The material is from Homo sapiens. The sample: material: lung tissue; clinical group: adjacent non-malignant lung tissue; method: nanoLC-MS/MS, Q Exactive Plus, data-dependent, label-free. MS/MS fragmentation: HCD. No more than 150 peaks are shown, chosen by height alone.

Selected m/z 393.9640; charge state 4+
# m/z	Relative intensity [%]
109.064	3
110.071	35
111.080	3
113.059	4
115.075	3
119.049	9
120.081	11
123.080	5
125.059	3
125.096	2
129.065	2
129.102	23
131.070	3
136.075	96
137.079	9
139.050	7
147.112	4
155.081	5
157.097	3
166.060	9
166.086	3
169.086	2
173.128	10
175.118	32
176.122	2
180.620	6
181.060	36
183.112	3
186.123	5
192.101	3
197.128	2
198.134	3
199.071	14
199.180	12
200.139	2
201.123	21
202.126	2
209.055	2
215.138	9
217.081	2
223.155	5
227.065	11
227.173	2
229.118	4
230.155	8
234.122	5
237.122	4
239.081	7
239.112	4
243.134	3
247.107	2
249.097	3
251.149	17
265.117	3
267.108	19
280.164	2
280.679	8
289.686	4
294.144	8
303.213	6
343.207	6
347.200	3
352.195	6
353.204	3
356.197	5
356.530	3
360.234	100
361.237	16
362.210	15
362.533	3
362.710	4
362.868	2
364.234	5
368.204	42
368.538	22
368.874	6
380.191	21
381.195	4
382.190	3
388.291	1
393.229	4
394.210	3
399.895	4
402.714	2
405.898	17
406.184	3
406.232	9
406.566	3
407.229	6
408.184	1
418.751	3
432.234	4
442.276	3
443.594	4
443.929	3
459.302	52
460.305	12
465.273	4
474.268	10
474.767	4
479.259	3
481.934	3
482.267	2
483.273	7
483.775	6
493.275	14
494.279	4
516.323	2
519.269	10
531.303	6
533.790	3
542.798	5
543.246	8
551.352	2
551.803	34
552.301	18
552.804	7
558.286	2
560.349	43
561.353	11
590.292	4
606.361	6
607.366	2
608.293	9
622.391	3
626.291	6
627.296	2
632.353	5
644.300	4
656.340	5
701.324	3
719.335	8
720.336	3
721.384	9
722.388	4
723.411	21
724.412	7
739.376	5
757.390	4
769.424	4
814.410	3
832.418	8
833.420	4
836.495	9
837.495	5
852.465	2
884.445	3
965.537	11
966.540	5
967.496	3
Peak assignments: 175.118 = y1 +R, 303.213 = y2 +K, 360.234 = y3 +G, 180.620 = y3++, 459.302 = y4 +V, 230.155 = y4++, 560.349 = y5 +T, 280.679 = y5++, 723.411 = y6 +Y, 362.210 = y6++, 836.495 = y7 +I, 418.751 = y7++, 965.537 = y8 +E, 483.273 = y8++, 551.803 = y9++ +H, 368.204 = y9+++, 405.898 = y10+++ +I, 443.594 = y11+++ +L, 481.934 = y12+++ +D, 343.207 = y3-NH3, 442.276 = y4-NH3, 353.204 = y6-H2O++, 474.268 = y8-H2O++, 542.798 = y9-H2O++, 227.065 = b2-H2O, 590.292 = b5-H2O, 719.335 = b6-H2O, 832.418 = b7-H2O, 217.081 = a2, 129.102 = int. VG-CO, 157.097 = int. VG, 173.128 = int. TV-CO, 183.112 = int. TV-H2O, 186.123 = int. GK, 199.180 = int. LI-CO, 201.123 = int. TV, 215.138 = int. EI-CO, 223.155 = int. IH-CO, 227.173 = int. LI, 229.118 = int. DL, 237.122 = int. YT-CO, 239.112 = int. HE-CO, 243.134 = int. EI, 247.107 = int. YT-H2O, 249.097 = int. HE-H2O, 251.149 = int. IH, 265.117 = int. YT, 267.108 = int. HE, 364.234 = int. LIH, 380.191 = int. IHE, 479.259 = int. DLIH, 493.275 = int. LIHE, 110.071 = H immonium, 136.075 = Y immonium, 137.079 = Y immonium iso1, 176.122 = y1 iso1, 202.126 = int. TV iso1, 361.237 = y3 iso1, 362.710 = y6++ iso1, 368.538 = y9+++ iso1, 368.874 = y9+++ iso2, 381.195 = int. IHE iso1, 406.232 = y10+++ iso1, 406.566 = y10+++ iso2, 443.929 = y11+++ iso1, 460.305 = y4 iso1, 474.767 = y8-H2O++ iso1, 482.267 = y12+++ iso1, 483.775 = y8++ iso1, 494.279 = int. LIHE iso1, 552.301 = y9++ iso1, 552.804 = y9++ iso2, 561.353 = y5 iso1, 720.336 = b6-H2O iso1, 724.412 = y6 iso1, 833.420 = b7-H2O iso1, 837.495 = y7 iso1, 966.540 = y8 iso1
Assignment: EDLIHEIYTVGKR (very high)
PTMs: none
Chemical formula: C70H113N19O22
Theoretical neutral mass: 1571.8308 Da
Backbone bonds with an ion: 12 of 12
Species: Homo sapiens
Stretches of unproven order: none